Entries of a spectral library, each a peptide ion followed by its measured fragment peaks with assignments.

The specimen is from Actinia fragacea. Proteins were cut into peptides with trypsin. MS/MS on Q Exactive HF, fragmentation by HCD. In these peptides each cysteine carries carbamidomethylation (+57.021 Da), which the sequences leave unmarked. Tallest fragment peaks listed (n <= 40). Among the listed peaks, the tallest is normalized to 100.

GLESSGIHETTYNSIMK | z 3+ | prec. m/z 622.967
102.055 11 Imm-E
104.053 7 Imm-M
110.071 13 Imm-H
113.071 18
120.081 5
129.102 11 y1-H2O
130.086 7 y1-NH3
136.075 23 Imm-Y
143.117 100 a2
147.112 16 y1
161.074 13
171.112 31 b2
189.068 5
201.122 3 internal SI
215.138 4 internal LE-CO
243.133 4 internal LE
260.142 3 y2-H2O
265.117 8 internal TY
267.106 3 internal HE
278.152 20 y2
293.112 7
478.267 5 y4
592.311 5 y5
611.276 4
612.286 18 y10²⁺
697.339 4 y12²⁺
740.854 6 y13²⁺
755.371 5 y6
776.372 5
784.370 13 y14²⁺
831.887 5
839.886 7 y15-H2O²⁺
840.388 10 y15-H2O²⁺ M+1
848.891 15 y15²⁺
856.421 5 y7
953.476 4
957.466 11 y8
1086.508 13 y9
1223.566 11 y10
1288.534 3
Conf.: 99%

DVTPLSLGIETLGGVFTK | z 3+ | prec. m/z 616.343
102.055 10 Imm-E
120.080 16 Imm-F
130.086 7 y1-NH3
147.112 8 y1
171.112 9 internal LG
183.148 22 internal PL-CO
187.107 100 a2
187.143 9
201.123 6 internal VT
211.143 15 internal PL
213.086 8
214.118 6 internal GGV
215.102 76 b2
230.149 6 y2-H2O
248.160 18 y2
270.143 6
280.164 12 internal VTP-H2O
298.175 14 internal VTP
303.785 7
316.148 21 b3
377.214 7 y3-H2O
395.227 24 y3
462.232 6
468.279 13 internal PLSLG
494.295 8 y4
551.315 17 y5
581.363 8 internal PLSLGI
608.337 93 y6
710.404 7
721.421 23 y7
765.408 9 b8-H2O
783.421 8 b8
793.441 7
822.468 26 y8
894.490 6
933.491 12 y9-H2O
951.510 17 y9
1103.599 7 y11-H2O
1121.616 17 y11
1321.726 11 y13
Conf.: 99%

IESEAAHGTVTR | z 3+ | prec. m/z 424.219
101.072 20
102.056 28 Imm-E
104.053 13
110.072 60 Imm-H
127.087 18
129.066 11
129.103 41
130.087 17
136.076 10
147.113 18
171.077 11
175.119 26 y1
189.087 20 internal ES-CO
199.072 13 internal ES-H2O
209.104 13 internal AH
215.139 56 a2
217.082 37 internal ES
243.134 18 b2
263.107 11
288.119 23 internal SEA
325.162 15
328.114 13
335.685 62 y6²⁺
353.686 7
371.204 16 y7²⁺
375.235 8 y3
396.235 19
406.723 28 y8²⁺
462.237 10 y9-H2O²⁺
476.283 12 y4
505.744 8
514.760 47 y10²⁺
533.304 100 y5
561.270 10
570.275 25 y11-H2O²⁺
579.284 18 y11²⁺
636.359 11
670.363 71 y6
741.399 31 y7
812.436 31 y8
Conf.: 99%

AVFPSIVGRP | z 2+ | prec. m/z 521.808
103.055 2
116.071 3 y1
120.081 83 Imm-F
129.102 3 internal VG-CO
136.076 4
143.118 33 a2
147.113 2
157.097 6 internal VG
159.092 2
167.082 2 internal PS-H2O
171.113 37 b2
173.129 4 internal SI-CO
185.092 11 internal PS
201.124 3 internal SI
210.162 4
217.134 7 internal FP-CO
245.129 6 internal FP
273.160 5
280.166 5 internal PSI-H2O
298.176 6 internal PSI
305.687 2 y6-H2O²⁺
314.150 2 internal FPS-H2O
318.181 3 b3
329.193 12 y3
332.160 3 internal FPS
363.219 51 y7²⁺
397.245 3 internal PSIV
428.262 23 y4
436.754 10 y8²⁺
531.326 2
541.346 18 y5
593.339 2
610.366 8 y6-H2O
628.377 50 y6
638.362 3
707.418 4 y7-H2O
708.404 3 y7-NH3
725.430 100 y7
757.432 1
872.497 20 y8
Conf.: 99%

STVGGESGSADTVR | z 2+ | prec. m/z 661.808
110.071 3
115.049 5 internal GG
116.070 5
129.102 4 internal VG-CO
143.081 5
157.096 5 internal VG
161.091 10 a2
171.075 14 b2-H2O
173.127 5 internal TV-CO
175.118 8 y1
187.070 4 internal GE
189.086 23 b2
201.122 3 internal TV
214.117 4 internal VGG
225.122 3
242.149 4
244.091 5 internal GGE
270.143 24 b3-H2O
274.186 2 y2
315.164 3 internal TVGG
327.164 3 b4-H2O
331.123 3 internal GGES
343.159 4 internal VGGE
345.174 4 b4
375.232 13 y3
384.185 3 b5-H2O
490.259 5 y4
495.217 3
509.231 3 y11-H2O²⁺
558.763 2 y12-H2O²⁺
561.296 7 y5
567.769 4 y12²⁺
648.327 8 y6
705.347 29 y7
792.379 54 y8
921.420 14 y9
978.442 32 y10
1017.452 5 y11-H2O
1035.463 100 y11
1134.531 16 y12
Conf.: 99%

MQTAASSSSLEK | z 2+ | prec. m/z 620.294
101.071 13 Imm-Q
104.053 100 Imm-M
110.071 10
129.102 30 y1-H2O
130.086 10 y1-NH3
133.043 11
136.075 9
147.112 26 y1
149.074 51
175.118 10
178.063 12
210.052 11
212.101 10
243.079 26 b2-NH3
258.144 17 y2-H2O
260.105 56 b2
276.155 9 y2
332.191 21
361.152 13 b3
362.183 9
363.187 9
389.237 10 y3
457.192 8
463.231 9
464.234 22
474.219 16
476.268 10 y4
521.255 31
545.769 12 y11-H2O²⁺
563.300 12 y5
597.285 12
602.313 21
603.299 19
640.373 10
650.332 15 y6
737.364 37 y7
808.400 43 y8
879.436 41 y9
980.484 82 y10
1091.516 10 y11-NH3
Conf.: 99%